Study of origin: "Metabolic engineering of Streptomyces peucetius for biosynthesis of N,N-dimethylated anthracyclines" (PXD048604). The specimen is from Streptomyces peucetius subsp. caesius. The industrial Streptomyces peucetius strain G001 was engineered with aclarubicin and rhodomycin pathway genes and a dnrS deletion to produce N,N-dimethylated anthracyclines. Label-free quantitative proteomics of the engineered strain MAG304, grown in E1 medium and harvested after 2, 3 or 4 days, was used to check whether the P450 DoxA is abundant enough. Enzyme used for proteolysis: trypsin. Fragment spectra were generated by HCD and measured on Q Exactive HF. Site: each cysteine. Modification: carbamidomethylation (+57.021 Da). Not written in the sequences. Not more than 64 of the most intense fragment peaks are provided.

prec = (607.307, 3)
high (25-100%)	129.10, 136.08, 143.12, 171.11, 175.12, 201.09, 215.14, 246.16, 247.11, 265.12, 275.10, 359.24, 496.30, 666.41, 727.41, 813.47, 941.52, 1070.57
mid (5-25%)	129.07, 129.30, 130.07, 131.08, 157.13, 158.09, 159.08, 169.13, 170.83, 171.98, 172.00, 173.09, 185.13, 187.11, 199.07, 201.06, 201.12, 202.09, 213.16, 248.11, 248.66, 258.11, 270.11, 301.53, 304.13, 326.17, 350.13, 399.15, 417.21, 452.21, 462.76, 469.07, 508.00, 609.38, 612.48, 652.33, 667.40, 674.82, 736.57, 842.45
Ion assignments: 175.12 y1; 246.16 y2; 359.24 y3; 496.30 y4; 248.66 y4^2; 609.38 y5; 666.41 y6; 813.47 y7; 941.52 y8; 1070.57 y9; 350.13 b3; 158.09 y1-NH3; 462.76 y8-NH3^2; 275.10 b2-H2O; 265.12 a2; 131.08 internal SA-CO; 143.12 internal GI-CO; 157.13 internal LA-CO; 159.08 internal SA; 171.11 internal GI; 173.09 internal AE-CO; 185.13 internal LA; 201.09 internal AE; 258.11 internal EQ; 136.08 imm Y
Best hit: EYGIESAEQFGIHLAR, 0.99
PTMs: none | Share of listed intensity explained: 64% | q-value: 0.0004 | Measured neutral mass: 1818.899 Da